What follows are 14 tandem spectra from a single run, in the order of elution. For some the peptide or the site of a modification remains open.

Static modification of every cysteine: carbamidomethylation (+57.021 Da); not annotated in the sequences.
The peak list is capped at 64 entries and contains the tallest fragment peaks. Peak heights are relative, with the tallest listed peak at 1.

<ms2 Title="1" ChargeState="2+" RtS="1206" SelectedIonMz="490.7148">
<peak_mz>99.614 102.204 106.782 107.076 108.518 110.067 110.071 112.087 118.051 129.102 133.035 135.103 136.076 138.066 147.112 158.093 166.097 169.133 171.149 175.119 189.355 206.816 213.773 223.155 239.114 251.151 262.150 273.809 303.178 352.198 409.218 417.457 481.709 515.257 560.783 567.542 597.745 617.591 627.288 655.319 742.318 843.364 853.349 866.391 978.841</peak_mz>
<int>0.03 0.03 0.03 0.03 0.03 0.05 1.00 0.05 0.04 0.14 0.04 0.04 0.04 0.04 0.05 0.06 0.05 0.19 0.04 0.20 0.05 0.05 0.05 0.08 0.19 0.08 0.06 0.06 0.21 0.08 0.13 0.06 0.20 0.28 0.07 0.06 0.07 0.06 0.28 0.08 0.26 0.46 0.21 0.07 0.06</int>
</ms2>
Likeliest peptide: HTDW(+31.99)FSR
ID confidence: 90%
Close rivals: none found
PTMs: dioxidation on W4
Elemental formula: C43H57N13O14
Bonds covered: 6 of 6
Assigned peaks: {"Imm-H": 110.071, "Imm-R-NH3": 112.087, "y1-NH3": 158.093, "y1": 175.119, "b2": 239.114, "y2": 262.150, "y3": 409.218, "parent-H2O++": 481.709, "y4": 627.288, "y5": 742.318, "y6": 843.364}

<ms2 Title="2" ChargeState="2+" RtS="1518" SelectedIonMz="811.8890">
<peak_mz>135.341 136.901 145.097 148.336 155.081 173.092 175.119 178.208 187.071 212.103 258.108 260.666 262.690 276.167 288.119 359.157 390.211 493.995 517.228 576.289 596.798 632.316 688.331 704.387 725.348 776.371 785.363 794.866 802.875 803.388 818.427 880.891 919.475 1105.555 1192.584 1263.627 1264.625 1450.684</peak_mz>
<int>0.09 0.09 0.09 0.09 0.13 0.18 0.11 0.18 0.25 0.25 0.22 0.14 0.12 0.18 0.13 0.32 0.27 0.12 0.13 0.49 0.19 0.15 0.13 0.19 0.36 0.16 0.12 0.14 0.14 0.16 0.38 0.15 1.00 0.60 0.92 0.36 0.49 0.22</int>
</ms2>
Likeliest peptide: ATGEASWTNKWNTR at M+1
ID confidence: 99%
Close rivals: none found
PTMs: none
Elemental formula: C70H104N22O23
Bonds covered: 11 of 13
Assigned peaks: {"a2": 145.097, "b2-H2O": 155.081, "b2": 173.092, "y1": 175.119, "int(GE)": 187.071, "b3-H2O": 212.103, "int(GEA)": 258.108, "y2": 276.167, "int(TGE)": 288.119, "b4": 359.157, "y3": 390.211, "b6": 517.228, "y4": 576.289, "y9++": 596.798, "y10++": 632.316, "y11-NH3++": 688.331, "y5": 704.387, "y12++": 725.348, "parent-NH3++": 802.875, "y6": 818.427, "y7": 919.475, "y8": 1105.555, "y9": 1192.584, "y10": 1263.627, "y10 isotope": 1264.625}

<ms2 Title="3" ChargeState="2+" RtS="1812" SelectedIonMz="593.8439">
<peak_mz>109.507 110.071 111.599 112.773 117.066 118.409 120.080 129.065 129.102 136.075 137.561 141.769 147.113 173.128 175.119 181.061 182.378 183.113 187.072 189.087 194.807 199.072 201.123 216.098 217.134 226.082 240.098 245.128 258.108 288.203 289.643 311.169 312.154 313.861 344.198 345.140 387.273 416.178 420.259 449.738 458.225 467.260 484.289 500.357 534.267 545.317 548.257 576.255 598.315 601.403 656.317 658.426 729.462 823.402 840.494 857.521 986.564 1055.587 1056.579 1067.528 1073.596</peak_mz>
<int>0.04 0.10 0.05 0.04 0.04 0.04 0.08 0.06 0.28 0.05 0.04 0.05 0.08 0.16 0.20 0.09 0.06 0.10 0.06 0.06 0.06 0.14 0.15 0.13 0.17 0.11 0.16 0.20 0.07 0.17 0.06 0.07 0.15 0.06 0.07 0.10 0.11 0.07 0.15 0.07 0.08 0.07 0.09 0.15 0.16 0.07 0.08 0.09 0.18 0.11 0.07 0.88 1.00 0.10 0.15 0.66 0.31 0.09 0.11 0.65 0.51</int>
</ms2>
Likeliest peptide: ISQ(+0.98)QAGTLVLR
ID confidence: 99%
Close rivals: none found
PTMs: deamidation on Q3
Elemental formula: C51H91N15O17
Bonds covered: 10 of 10
Assigned peaks: {"int(AG)": 129.065, "a2": 173.128, "y1": 175.119, "b2-H2O": 183.113, "b2": 201.123, "int(Q(+0.98)Q)": 258.108, "y2": 288.203, "b3-H2O": 312.154, "int(SQ(+0.98)Q)": 345.140, "y3": 387.273, "int(SQ(+0.98)QA)": 416.178, "y8-H2O++": 420.259, "b4": 458.225, "y4": 500.357, "y5": 601.403, "y6": 658.426, "y7": 729.462, "y8-NH3": 840.494, "y8": 857.521, "y9": 986.564, "y10-H2O": 1055.587, "y10-NH3": 1056.579, "y10": 1073.596}

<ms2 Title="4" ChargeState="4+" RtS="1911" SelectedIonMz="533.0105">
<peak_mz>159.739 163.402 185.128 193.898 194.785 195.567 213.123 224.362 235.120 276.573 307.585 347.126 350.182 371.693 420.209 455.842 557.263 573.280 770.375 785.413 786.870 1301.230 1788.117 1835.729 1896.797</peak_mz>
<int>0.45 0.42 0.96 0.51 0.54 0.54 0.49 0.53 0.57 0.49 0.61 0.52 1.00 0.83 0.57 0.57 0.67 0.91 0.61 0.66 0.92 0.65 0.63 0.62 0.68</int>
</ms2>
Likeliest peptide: (+26.02)-VSHWPHFVEIDQAHESGK
ID confidence: 35%
Close rivals: none found
Assigned peaks: {"a2": 185.128, "b2": 213.123, "b3": 350.182, "y4": 420.209, "y5": 557.263, "b9++": 573.280, "b6": 770.375}

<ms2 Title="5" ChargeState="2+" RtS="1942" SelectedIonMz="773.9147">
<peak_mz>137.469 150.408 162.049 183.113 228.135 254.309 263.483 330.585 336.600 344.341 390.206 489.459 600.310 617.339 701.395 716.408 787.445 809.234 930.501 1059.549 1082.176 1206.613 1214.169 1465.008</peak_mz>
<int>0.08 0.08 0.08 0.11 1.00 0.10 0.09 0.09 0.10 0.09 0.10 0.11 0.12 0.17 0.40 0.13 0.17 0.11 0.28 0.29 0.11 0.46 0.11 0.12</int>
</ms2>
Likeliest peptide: INIFEE(+14.02)AVNNNKK
ID confidence: 85%
Close rivals: none found
PTMs: methylation on E6
Elemental formula: C68H111N19O22
Bonds covered: 7 of 12
Assigned peaks: {"b2": 228.135, "int(IFE)": 390.206, "b5-NH3": 600.310, "b5": 617.339, "y6": 716.408, "y7": 787.445, "b8": 930.501, "y9": 1059.549, "y10": 1206.613}

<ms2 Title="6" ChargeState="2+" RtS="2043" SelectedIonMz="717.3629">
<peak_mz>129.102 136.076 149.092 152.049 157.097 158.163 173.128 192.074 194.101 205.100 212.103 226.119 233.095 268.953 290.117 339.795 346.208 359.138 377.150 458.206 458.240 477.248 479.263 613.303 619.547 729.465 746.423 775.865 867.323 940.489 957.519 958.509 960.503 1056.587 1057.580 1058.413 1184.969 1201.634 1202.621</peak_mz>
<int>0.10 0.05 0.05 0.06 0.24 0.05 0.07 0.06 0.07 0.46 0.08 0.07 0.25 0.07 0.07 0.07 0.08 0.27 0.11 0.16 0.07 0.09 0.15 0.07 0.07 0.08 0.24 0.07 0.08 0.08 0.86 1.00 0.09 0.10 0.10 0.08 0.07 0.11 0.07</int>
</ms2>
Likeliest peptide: TMGSVPNVGLMAQK at M+1
ID confidence: 50%
Close rivals: TMGSVPN(+0.98)VGLMAQK, 40%
The 1 Da shift has two readings: isotope or deamidation.
Assigned peaks (first sequence): {"y1-H2O": 129.102, "int(VG)": 157.097, "a2": 205.100, "int(PN)": 212.103, "b2": 233.095, "b3": 290.117, "y3": 346.208, "b4-H2O": 359.138, "b4": 377.150, "b5-H2O": 458.206, "y4": 477.248, "y9++": 479.263, "y7": 746.423, "y9-NH3": 940.489, "y9": 957.519, "y10": 1056.587}

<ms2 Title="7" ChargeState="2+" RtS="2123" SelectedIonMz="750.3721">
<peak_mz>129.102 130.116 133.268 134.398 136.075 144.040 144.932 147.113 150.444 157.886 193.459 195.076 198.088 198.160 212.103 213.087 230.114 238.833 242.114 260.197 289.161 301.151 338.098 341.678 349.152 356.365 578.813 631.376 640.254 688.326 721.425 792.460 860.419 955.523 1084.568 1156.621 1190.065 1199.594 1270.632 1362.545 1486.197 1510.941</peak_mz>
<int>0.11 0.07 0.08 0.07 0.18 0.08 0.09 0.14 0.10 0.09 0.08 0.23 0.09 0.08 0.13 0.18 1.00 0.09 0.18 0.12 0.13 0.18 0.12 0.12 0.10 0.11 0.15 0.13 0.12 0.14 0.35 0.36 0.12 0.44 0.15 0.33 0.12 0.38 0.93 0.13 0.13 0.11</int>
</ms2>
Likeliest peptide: TQADEYASAW(+3.99)LLK
ID confidence: 85%
Close rivals: none found
PTMs: oxidation to kynurenine on W10
Elemental formula: C67H102N16O23
Bonds covered: 8 of 12
Assigned peaks: {"y1-H2O": 129.102, "Imm-Y": 136.075, "y1": 147.113, "b2-H2O": 212.103, "b2-NH3": 213.087, "b2": 230.114, "y2": 260.197, "b3": 301.151, "int(SAW(+3.99))": 349.152, "y6": 721.425, "y7": 792.460, "y8": 955.523, "y9": 1084.568, "y10": 1199.594, "y11": 1270.632}

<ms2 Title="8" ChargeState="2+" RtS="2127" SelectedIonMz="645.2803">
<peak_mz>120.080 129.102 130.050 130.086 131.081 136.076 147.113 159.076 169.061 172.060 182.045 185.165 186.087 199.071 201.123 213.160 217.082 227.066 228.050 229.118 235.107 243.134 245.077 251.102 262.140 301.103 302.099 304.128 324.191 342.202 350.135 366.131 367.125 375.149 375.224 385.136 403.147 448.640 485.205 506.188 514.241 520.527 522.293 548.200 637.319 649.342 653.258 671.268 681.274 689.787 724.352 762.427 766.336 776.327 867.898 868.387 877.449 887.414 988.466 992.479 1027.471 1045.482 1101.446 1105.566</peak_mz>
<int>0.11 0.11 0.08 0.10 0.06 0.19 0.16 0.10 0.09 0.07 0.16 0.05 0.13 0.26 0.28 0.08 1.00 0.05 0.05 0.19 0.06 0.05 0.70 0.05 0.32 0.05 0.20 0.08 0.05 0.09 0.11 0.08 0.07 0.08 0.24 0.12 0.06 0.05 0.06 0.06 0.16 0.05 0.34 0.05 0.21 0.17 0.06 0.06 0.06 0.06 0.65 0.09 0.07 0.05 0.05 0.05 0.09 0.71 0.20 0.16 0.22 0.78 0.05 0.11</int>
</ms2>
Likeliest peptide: N(+0.98)EGTYSDFIDK
ID confidence: 95%
Close rivals: none found
PTMs: deamidation on N1
Elemental formula: C56H80N12O23
Bonds covered: 9 of 10
Assigned peaks: {"Imm-F": 120.080, "y1-H2O": 129.102, "y1-NH3": 130.086, "int(GT-CO)": 131.081, "Imm-Y": 136.076, "y1": 147.113, "int(GT)": 159.076, "int(ID-CO)": 201.123, "a2": 217.082, "b2-H2O": 227.066, "b2-NH3": 228.050, "int(ID)": 229.118, "b2": 245.077, "int(YS)": 251.102, "y2": 262.140, "b3": 302.099, "int(SDF)": 350.135, "int(YSD)": 366.131, "a4": 375.149, "y3": 375.224, "b4-H2O": 385.136, "b4": 403.147, "y9-H2O++": 514.241, "y4": 522.293, "b5-H2O": 548.200, "y5": 637.319, "y6": 724.352, "y7": 887.414, "y8": 988.466, "y9-H2O": 1027.471, "y9": 1045.482}

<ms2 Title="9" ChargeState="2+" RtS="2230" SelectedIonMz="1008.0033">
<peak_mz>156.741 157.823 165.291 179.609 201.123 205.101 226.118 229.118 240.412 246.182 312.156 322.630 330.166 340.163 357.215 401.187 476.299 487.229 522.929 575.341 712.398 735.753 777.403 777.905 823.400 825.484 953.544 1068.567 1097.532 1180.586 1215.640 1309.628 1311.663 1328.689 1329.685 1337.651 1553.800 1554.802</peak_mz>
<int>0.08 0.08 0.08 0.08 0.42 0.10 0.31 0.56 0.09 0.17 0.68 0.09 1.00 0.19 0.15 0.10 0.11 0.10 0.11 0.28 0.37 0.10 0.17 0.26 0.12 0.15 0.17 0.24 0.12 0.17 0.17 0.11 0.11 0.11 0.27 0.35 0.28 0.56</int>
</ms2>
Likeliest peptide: DITMPQNFN(+0.98)QIHSIEVK
ID confidence: 98%
Close rivals: none found
PTMs: deamidation on N9
Elemental formula: C88H139N23O29S
Bonds covered: 11 of 16
Assigned peaks: {"a2": 201.123, "int(PQ)": 226.118, "b2": 229.118, "y2": 246.182, "b3-H2O": 312.156, "b3": 330.166, "int(PQN)": 340.163, "y3-H2O": 357.215, "int(PQNF)": 487.229, "y5": 575.341, "y6": 712.398, "y13++": 777.905, "y7": 825.484, "y8": 953.544, "y9": 1068.567, "y10": 1215.640, "y11-H2O": 1311.663, "y11": 1329.685, "y13": 1554.802}

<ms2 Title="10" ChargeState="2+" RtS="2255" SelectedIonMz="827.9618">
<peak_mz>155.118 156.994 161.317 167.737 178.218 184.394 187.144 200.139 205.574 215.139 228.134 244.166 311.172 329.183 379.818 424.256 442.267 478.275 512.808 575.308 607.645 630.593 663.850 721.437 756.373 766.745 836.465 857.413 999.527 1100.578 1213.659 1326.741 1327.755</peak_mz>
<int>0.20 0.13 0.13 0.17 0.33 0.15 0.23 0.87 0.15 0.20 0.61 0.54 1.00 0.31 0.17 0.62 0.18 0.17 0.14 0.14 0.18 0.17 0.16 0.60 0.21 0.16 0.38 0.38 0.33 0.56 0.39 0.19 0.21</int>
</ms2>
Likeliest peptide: NITLITYN(+0.98)HLNLPK
ID confidence: 98%
Close rivals: none found
PTMs: deamidation on N8
Elemental formula: C76H123N19O22
Bonds covered: 8 of 13
Assigned peaks: {"int(IT-CO)": 187.144, "a2": 200.139, "int(IT)": 215.139, "b2": 228.134, "y2": 244.166, "b3-H2O": 311.172, "b3": 329.183, "b4-H2O": 424.256, "b4": 442.267, "int(HLNL)": 478.275, "y6": 721.437, "y7": 836.465, "y8": 999.527, "y9": 1100.578, "y10": 1213.659, "y11": 1326.741, "y11 isotope": 1327.755}

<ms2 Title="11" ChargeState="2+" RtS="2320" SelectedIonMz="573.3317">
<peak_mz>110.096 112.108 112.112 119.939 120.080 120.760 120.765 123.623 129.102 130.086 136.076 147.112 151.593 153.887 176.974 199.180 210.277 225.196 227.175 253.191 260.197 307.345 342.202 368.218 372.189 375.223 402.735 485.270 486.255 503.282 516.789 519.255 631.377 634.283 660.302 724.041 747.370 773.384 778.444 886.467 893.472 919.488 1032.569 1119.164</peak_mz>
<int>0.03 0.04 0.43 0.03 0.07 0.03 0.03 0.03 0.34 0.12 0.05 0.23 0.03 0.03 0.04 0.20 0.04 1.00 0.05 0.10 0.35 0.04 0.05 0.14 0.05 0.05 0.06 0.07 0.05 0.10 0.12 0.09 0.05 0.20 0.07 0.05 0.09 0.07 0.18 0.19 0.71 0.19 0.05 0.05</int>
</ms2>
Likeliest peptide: none found

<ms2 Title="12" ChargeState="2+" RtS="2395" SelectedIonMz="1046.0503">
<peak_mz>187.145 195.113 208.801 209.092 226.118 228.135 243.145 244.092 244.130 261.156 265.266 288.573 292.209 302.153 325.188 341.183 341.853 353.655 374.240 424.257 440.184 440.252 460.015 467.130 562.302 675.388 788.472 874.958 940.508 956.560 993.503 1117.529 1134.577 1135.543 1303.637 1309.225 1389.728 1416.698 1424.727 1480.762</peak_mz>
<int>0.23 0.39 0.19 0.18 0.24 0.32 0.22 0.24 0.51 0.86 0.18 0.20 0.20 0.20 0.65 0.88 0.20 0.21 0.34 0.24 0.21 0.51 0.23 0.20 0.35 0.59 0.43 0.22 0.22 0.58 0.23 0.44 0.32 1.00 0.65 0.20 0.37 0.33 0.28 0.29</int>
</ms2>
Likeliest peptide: (+42.01)-LGQVVEHESNPAILGMINK
ID confidence: 40%
Close rivals: none found
Assigned peaks: {"b2-H2O": 195.113, "int(QV)": 228.135, "y2-H2O": 243.145, "y2-NH3": 244.130, "y2": 261.156, "int(LGM)": 302.153, "b3": 341.183, "y3": 374.240, "b4": 440.252, "y5": 562.302, "y6": 675.388, "y7": 788.472, "y9": 956.560, "b10-H2O": 1117.529, "b10": 1135.543, "b12": 1303.637}

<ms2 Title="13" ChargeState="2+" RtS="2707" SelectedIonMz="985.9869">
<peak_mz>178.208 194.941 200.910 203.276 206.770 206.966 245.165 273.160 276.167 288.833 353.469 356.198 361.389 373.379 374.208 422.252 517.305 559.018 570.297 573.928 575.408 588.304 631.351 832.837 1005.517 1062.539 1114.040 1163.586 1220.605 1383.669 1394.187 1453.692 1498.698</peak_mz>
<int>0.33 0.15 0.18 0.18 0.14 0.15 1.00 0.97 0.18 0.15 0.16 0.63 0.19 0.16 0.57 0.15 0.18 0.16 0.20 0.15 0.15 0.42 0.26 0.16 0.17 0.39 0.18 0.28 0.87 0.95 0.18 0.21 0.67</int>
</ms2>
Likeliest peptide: (+26.02)-VFTVDYGTGCTINQITR
ID confidence: 85%
Close rivals: none found
PTMs: an acetaldehyde adduct on the N-terminus
Bonds covered: 11 of 16
Assigned peaks: {"a2": 245.165, "b2": 273.160, "y2": 276.167, "b3-H2O": 356.198, "b3": 374.208, "y4": 517.305, "b5-H2O": 570.297, "b5": 588.304, "y5": 631.351, "y8": 1005.517, "y9": 1062.539, "y10": 1163.586, "y11": 1220.605, "y12": 1383.669, "y13": 1498.698}

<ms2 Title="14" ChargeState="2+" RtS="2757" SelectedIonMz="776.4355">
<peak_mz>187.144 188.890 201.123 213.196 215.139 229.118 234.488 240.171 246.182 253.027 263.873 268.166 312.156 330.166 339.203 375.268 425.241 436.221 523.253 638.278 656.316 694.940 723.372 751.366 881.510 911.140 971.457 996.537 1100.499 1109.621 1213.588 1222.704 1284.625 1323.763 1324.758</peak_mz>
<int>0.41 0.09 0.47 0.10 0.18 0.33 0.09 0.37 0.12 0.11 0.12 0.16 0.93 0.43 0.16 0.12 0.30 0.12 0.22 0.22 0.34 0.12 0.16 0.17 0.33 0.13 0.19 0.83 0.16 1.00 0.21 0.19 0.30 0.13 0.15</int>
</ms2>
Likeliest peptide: DITILDSN(-17.03)GPALIVK
ID confidence: 35%
Close rivals: none found
Assigned peaks: {"int(IT-CO)": 187.144, "a2": 201.123, "int(IT)": 215.139, "b2": 229.118, "y2": 246.182, "b3-H2O": 312.156, "b3": 330.166, "int(GPAL)": 339.203, "b4-H2O": 425.241, "y9": 881.510, "y10": 996.537, "y11": 1109.621, "y12": 1222.704, "y13": 1323.763, "y13 isotope": 1324.758}

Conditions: Source organism: Flavobacterium johnsoniae UW101. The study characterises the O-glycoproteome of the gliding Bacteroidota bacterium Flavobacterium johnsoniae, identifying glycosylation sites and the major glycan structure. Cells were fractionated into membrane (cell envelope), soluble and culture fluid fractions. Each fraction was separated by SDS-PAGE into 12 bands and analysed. Sample details: strain: UW101; extract: SDS-PAGE gel bands, trypsin digest. The proteins underwent trypsin digestion. Mass spectrometer used: Orbitrap Fusion Lumos.